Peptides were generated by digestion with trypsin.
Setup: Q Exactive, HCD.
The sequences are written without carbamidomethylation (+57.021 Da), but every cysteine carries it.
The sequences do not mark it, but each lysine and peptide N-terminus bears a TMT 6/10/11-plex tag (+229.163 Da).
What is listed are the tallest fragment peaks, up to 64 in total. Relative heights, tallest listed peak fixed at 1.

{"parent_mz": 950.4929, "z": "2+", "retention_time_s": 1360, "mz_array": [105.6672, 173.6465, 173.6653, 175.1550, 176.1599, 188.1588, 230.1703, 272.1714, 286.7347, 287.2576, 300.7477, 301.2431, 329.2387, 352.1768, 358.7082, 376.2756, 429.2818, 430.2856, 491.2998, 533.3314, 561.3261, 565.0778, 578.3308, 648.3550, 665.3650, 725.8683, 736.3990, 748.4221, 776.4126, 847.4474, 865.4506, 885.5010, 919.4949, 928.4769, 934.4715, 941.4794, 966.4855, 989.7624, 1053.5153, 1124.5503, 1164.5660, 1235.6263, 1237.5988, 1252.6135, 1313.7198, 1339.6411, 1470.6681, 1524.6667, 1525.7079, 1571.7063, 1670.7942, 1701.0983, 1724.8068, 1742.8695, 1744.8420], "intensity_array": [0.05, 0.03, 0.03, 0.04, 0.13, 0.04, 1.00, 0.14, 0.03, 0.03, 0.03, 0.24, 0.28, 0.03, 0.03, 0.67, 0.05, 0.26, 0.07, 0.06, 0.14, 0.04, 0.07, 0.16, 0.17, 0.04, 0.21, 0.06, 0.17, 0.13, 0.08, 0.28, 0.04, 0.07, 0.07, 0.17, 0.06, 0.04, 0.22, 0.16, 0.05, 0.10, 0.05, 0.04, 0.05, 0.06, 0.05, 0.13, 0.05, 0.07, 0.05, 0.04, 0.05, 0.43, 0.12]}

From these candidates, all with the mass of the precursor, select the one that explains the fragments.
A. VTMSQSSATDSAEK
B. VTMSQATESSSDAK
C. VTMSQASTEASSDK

Choose C, VTMSQASTEASSDK. Match counts for b and y ions: 11 for A, 14 for B and 21 for C.

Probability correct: 0.99
Ions assigned: {"intact tag": 230.1703, "y1": 376.2756, "b1": 329.2387, "b2": 430.2856, "a1": 301.2431, "y8": 1053.5153, "y5": 736.3990, "b5": 776.4126, "y4": 665.3650, "p-H2O++": 941.4794, "y9": 1124.5503, "b4": 648.3550, "b3": 561.3261, "b13": 1524.6667, "b6": 847.4474, "b10": 1235.6263, "y6": 865.4506, "y13": 1571.7063, "y2": 491.2998, "b7": 934.4715, "y3": 578.3308, "y11": 1339.6411, "y7": 966.4855, "a5": 748.4221, "a3": 533.3314, "y12": 1470.6681, "b9": 1164.5660, "y10": 1252.6135}